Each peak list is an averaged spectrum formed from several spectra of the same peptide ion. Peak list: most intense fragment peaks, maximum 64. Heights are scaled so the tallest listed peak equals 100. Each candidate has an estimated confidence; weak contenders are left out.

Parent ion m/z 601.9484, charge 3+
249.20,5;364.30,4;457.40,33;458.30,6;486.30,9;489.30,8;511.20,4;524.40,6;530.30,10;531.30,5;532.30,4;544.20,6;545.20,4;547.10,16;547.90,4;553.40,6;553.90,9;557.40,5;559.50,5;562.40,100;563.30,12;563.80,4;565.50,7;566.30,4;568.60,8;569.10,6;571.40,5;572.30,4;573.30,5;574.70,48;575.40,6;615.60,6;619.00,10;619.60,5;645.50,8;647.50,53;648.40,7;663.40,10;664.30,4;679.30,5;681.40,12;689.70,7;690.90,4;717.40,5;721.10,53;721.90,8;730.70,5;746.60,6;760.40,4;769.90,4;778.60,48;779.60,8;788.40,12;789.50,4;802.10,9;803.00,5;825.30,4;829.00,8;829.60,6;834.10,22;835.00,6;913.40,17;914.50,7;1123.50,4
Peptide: M[Oxidation]TDFGLPLPHM[Oxidation]GWNR
Chance of being right: 0.99
Not ruled out: n/a
PTMs: oxidation on M1 and oxidation on M11
Calculated mass: 1802.8232 Da
Explained intensity: 51%
Bonds covered: 8 of 14
Protein match: Imidazole glycerol phosphate synthase subunit HisH (hisH, P60595)
Protein positions: 106-120
Species: Escherichia coli
Ions assigned: 249.20 [b2] | 364.30 [b3] | 457.40 [y7++ or y3-H2O] | 511.20 [b4] | 562.40 [y9++] | 619.00 [y10++] | 647.50 [y11++] | 663.40 [b6-H2O] | 664.30 [b6-H2O M+1] | 679.30 [y5] | 681.40 [b6] | 721.10 [y12++] | 778.60 [y13++ or b7] | 829.00 [y14++] | 913.40 [y7] | 914.50 [y7 M+1]

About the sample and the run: Sample: Escherichia coli. Fragmentation was done with CID. MS2 resolution: low (0.5 m/z tolerance).